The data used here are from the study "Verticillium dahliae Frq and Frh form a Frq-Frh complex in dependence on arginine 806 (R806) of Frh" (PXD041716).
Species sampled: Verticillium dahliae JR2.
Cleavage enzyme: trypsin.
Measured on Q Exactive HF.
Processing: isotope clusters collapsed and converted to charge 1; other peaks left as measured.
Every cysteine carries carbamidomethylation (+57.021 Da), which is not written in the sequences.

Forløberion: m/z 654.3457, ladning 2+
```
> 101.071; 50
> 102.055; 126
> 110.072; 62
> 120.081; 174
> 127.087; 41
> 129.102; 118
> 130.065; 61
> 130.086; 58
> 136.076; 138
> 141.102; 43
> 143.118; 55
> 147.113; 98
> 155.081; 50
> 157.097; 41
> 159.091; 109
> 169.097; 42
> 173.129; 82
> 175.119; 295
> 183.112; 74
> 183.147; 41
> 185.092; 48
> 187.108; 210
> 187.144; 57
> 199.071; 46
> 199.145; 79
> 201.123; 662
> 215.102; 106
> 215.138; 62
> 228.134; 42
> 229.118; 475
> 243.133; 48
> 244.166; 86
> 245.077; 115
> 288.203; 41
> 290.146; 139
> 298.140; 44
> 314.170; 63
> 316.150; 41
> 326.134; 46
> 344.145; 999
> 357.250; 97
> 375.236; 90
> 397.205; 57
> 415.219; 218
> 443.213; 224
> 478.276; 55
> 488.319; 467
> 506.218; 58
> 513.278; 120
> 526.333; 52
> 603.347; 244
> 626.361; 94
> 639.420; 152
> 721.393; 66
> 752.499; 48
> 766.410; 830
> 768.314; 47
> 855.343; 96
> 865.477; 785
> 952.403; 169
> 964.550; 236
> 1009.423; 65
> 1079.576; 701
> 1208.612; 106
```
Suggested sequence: VEDVVYDLSLR
Estimated probability: 99%
Could also be: none in contention
Chemical formula: C58H94N14O20 | Calculated mass: 1306.6769 Da | Precursor mass error: -0.0 ppm | Bonds covered: 10 of 10 | Order taken from the database: none
Assignments: 175.119 is y1, 288.203 is y2, 375.236 is y3, 488.319 is y4, 603.347 is y5, 766.410 is y6, 865.477 is y7, 964.550 is y8, 1079.576 is y9, 1208.612 is y10, 229.118 is b2, 344.145 is b3, 443.213 is b4, 326.134 is b3-H2O, 201.123 is a2, 316.150 is a3, 415.219 is a4, 187.108 is DV-CO internal, 199.145 is VV internal, 215.102 is DV internal, 245.077 is ED internal, 314.170 is DVV internal, 102.055 is Imm-E, 136.076 is Imm-Y